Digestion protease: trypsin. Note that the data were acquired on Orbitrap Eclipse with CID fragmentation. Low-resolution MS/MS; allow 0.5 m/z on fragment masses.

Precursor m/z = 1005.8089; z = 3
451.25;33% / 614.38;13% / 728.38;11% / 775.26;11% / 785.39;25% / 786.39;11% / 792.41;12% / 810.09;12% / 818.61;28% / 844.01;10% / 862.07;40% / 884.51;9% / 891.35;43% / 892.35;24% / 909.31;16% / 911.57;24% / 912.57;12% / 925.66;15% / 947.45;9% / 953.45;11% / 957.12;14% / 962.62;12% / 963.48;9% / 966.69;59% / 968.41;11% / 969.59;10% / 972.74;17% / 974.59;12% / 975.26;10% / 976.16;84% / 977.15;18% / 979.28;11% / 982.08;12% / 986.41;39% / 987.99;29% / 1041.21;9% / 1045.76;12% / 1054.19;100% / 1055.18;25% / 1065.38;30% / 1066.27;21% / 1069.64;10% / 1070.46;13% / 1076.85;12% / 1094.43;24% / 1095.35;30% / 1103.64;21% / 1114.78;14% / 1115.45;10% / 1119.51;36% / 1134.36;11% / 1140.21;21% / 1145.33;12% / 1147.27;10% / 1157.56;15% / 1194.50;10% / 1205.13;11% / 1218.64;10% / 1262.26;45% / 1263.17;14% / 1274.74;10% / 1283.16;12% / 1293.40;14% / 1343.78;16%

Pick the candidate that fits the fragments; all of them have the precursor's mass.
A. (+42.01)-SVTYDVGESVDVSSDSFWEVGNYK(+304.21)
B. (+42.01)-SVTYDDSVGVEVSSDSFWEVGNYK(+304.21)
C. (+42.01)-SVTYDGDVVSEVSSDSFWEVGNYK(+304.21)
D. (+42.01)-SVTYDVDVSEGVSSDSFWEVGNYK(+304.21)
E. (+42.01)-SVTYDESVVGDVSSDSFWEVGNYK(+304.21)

B - (+42.01)-SVTYDDSVGVEVSSDSFWEVGNYK(+304.21). The b and y ion matches total 13 for A, 21 for B, 15 for C, 13 for D and 14 for E.

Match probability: 0.99
Ion assignments:
451.25 → y1+
614.38 → y2+
728.38 → y3+
785.39 → y4+
786.39 → y4+ iso1
862.07 → y12++
884.51 → y5+
891.35 → b8-H2O+
892.35 → b8-H2O+ iso1
909.31 → b8+
911.57 → y13++
976.16 → y14++
1054.19 → y16++
1065.38 → b10+
1066.27 → b10+ iso1
1103.64 → y17++
1147.27 → y18++
1194.50 → b11+
1262.26 → y20++
1283.16 → b23++
1343.78 → y21++